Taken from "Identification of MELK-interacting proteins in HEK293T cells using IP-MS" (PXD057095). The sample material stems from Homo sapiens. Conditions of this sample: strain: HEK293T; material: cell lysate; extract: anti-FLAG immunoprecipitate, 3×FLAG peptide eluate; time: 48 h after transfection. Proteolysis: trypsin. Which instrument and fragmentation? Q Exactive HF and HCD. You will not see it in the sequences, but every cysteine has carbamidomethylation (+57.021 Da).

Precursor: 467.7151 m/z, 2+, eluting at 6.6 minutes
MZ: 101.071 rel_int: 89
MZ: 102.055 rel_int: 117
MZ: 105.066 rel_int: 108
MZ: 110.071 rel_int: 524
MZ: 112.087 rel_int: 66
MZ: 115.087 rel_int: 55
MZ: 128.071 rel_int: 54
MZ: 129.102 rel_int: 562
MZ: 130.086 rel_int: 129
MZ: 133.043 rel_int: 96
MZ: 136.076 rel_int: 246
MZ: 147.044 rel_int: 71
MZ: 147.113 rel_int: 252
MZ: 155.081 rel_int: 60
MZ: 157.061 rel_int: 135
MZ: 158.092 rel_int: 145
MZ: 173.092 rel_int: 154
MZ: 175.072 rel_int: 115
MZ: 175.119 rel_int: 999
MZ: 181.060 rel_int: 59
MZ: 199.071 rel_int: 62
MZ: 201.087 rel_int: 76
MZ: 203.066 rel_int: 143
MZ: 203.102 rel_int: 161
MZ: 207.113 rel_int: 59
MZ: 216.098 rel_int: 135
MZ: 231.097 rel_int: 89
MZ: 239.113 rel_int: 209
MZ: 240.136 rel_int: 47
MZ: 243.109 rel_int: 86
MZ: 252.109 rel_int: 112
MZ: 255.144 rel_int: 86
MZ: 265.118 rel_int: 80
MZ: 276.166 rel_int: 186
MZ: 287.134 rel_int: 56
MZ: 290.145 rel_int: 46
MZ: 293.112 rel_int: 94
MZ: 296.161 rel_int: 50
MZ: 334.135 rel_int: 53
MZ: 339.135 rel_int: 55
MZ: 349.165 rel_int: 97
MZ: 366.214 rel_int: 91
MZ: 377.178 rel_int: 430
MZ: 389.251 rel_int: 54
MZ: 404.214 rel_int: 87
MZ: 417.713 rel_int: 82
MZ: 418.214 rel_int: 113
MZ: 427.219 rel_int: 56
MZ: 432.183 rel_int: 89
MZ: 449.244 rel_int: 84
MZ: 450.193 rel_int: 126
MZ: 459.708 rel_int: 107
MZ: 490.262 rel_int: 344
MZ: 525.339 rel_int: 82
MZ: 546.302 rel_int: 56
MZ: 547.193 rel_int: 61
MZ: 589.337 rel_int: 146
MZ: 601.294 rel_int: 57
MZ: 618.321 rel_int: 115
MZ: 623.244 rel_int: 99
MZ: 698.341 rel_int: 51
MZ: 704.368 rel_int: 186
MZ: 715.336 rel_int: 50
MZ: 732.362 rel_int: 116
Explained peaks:
- y1, 175.119
- y2, 290.145
- y3, 377.178
- y4, 490.262
- y5, 618.321
- y6, 732.362
- b2, 203.066
- y1-NH3, 158.092
- y5-NH3, 601.294
- y6-NH3, 715.336
- a2, 175.072
- immonium Q, 101.071
- immonium R-NH3, 112.087
Interpretation: SDNQISDR (99%)
Monoisotopic mass: 933.4152 Da; Precursor error: +0.5 ppm; Cleavages seen: 6 of 7; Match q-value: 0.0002; Taxon: Homo sapiens; Precursor neutral mass: 933.416 Da